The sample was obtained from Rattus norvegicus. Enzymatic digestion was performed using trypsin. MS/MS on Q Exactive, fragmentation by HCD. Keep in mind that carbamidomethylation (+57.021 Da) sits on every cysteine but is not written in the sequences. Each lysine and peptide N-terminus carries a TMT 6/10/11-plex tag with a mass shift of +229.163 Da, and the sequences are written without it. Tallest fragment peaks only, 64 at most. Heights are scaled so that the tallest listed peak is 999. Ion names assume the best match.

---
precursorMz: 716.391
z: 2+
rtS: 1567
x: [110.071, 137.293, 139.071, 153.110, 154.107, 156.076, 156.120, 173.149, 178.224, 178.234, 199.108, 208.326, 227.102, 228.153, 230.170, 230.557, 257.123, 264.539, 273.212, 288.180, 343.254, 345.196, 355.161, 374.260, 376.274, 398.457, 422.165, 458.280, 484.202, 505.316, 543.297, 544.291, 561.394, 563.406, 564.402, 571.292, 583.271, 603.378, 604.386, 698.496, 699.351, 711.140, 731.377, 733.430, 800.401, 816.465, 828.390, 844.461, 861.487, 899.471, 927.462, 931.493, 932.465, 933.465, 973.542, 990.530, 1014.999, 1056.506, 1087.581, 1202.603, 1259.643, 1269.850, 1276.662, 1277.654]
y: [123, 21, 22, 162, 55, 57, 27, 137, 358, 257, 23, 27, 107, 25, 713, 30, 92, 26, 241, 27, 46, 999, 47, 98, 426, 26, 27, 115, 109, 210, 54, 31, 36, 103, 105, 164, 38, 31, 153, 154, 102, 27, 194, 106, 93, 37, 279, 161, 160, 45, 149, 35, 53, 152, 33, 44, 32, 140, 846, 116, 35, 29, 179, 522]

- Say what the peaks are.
  376.274 = y1 +K; 505.316 = y2 +E; 604.386 = y3 +V; 733.430 = y4 +E; 861.487 = y5 +Q; 990.530 = y6 +E; 1087.581 = y7 +P; 544.291 = y7^2; 345.196 = b1 +D; 571.292 = b3 +PE; 699.351 = b4 +Q; 828.390 = b5 +E; 927.462 = b6 +V; 1056.506 = b7 +E; 844.461 = y5-NH3; 543.297 = a3; 800.401 = a5; 899.471 = a6; 199.108 = int. PE-CO; 227.102 = int. PE; 355.161 = int. PEQ; 484.202 = int. PEQE; 583.271 = int. PEQEV; 230.170 = intact tag

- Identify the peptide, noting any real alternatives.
  DPEQEVEK
Chance of being right: 99%

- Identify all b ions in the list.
  b1, b3, b4, b5, b6 and b7.

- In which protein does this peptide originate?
  Arsenite-resistance protein 2 (Srrt, A0A8I6AM26), residues 691 to 698.